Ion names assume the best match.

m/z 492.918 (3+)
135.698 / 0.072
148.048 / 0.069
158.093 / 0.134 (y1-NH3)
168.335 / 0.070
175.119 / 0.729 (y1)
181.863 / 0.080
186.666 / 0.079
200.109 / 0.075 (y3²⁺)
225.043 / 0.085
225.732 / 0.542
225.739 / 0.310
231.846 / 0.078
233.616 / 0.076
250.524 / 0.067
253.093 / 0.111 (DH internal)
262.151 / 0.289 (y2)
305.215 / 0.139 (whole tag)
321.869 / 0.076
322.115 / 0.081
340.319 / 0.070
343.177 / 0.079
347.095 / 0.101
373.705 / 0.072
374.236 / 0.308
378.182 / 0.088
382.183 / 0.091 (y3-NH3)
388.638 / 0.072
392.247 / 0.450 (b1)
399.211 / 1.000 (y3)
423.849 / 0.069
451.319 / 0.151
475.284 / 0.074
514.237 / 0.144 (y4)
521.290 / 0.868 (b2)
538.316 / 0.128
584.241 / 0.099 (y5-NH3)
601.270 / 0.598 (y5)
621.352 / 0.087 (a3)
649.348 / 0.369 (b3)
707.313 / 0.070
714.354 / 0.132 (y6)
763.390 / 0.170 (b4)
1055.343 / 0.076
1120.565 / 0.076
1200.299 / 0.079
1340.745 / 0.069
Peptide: (tmtpro)-SEQNLSDHSR (confidence 0.99)
PTMs: a TMTpro tag on the N-terminus | Elemental formula: C53[13C]7H98N18[15N]2O23 | Bonds covered: 9 of 9 | Source protein: Phytanoyl-CoA dioxygenase domain-containing protein 1 (Phyhd1, Q5BJP9) | Organism: Rattus norvegicus | Precursor neutral mass: 1475.732 Da

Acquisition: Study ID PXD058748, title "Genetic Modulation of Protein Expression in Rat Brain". The sample comes from Rattus norvegicus. The sample: material: whole brain. The digestion used trypsin. Instrument and fragmentation method: Orbitrap Fusion, HCD.